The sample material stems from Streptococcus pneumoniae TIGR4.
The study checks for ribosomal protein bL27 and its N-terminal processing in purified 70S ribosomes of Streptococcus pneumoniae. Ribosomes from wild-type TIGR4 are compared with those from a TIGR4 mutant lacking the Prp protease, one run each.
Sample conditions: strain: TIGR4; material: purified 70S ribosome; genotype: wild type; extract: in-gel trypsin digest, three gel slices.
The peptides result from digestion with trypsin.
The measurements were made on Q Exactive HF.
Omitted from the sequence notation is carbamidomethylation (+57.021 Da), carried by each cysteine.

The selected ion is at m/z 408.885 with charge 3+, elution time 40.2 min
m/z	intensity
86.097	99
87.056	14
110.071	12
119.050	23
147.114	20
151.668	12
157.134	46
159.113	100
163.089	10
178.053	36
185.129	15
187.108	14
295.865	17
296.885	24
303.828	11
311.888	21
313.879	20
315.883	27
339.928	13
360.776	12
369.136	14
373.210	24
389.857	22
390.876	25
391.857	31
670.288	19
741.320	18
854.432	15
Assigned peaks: 147.114 is y1 +K, 373.210 is y3 +PE, 854.432 is y7, 187.108 is b2 +SV, 159.113 is a2, 157.134 is IA-CO internal, 185.129 is IA internal, 369.136 is ACH internal, 86.097 is Imm-L/I, 110.071 is Imm-H
Sequence: SVIAIACHPEK
Certainty: 0.99
Runners-up: none in contention
Modified residues: only the fixed ones; Explained intensity: 50%; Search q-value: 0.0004; Organism: Streptococcus pneumoniae; Order taken from the database: S1-V2, I3-A4, I5-H8, P9-E10